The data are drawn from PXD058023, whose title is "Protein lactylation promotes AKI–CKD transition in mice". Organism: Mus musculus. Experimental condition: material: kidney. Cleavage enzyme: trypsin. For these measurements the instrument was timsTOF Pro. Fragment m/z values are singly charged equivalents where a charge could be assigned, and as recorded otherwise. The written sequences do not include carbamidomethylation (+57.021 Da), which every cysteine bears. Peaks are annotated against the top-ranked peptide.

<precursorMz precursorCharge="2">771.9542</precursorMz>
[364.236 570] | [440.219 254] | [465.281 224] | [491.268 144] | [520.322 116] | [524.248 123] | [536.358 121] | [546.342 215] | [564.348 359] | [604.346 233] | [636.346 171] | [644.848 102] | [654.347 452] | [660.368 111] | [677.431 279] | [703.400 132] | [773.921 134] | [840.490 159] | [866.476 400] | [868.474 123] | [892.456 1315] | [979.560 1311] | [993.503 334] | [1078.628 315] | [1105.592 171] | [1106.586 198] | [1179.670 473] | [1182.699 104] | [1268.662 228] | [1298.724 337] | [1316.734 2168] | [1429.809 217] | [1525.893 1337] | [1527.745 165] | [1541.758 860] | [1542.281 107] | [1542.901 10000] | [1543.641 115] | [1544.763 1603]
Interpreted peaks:
604.346 → y(5)
703.400 → y(6)
866.476 → y(7)
979.560 → y(8)
1078.628 → y(9)
1179.670 → y(10)
1316.734 → y(11)
1429.809 → y(12)
364.236 → b(3)
465.281 → b(4)
564.348 → b(5)
677.431 → b(6)
840.490 → b(7)
1298.724 → y(11)-H2O
546.342 → b(5)-H2O
536.358 → a(5)
1542.901 → parent
Rank 1: IIHTVLYVLNTTR
ID confidence: 0.99
Modified residues: none
Calculated mass: 1541.8930 Da
Error: +0.6 ppm
Matched intensity: 68%
From protein: E3 ubiquitin-protein ligase UBR4 (Ubr4, A2AN08)
Location: 4990-5002
Measured neutral mass: 1541.894 Da
Cleavage: one end was not made by the enzyme
Order not fixed by the main ion series: L9-R13